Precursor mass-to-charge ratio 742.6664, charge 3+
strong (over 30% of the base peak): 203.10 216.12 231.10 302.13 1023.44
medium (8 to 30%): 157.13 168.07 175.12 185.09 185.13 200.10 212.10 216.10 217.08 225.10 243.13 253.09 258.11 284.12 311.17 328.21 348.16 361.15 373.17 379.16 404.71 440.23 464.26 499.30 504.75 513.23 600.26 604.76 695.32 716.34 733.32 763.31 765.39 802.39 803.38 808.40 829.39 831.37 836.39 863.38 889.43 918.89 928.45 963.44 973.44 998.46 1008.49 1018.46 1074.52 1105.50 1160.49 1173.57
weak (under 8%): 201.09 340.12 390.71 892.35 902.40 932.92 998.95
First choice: TEAAQEADHLHPYYSHDEL - 99%
PTMs: none
Theoretical neutral mass: 2224.9661 Da
Explained intensity: 33%
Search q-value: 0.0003
Organism: Caenorhabditis elegans
Fragment assignments: a2 (203.10); b2 (231.10); y2-H2O (243.13); b3-H2O (284.12); b3 (302.13); SHD internal (340.12); b4 (373.17); y4 (513.23); y5 (600.26); y14^2 (863.38); y15-NH3^2 (918.89); y8 (1023.44); y9 (1160.49)

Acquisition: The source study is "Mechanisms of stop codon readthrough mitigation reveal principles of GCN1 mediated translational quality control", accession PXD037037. The study's record names Caenorhabditis elegans and Homo sapiens. Digestion: trypsin. Instrument: Q Exactive HF (fragmentation by HCD).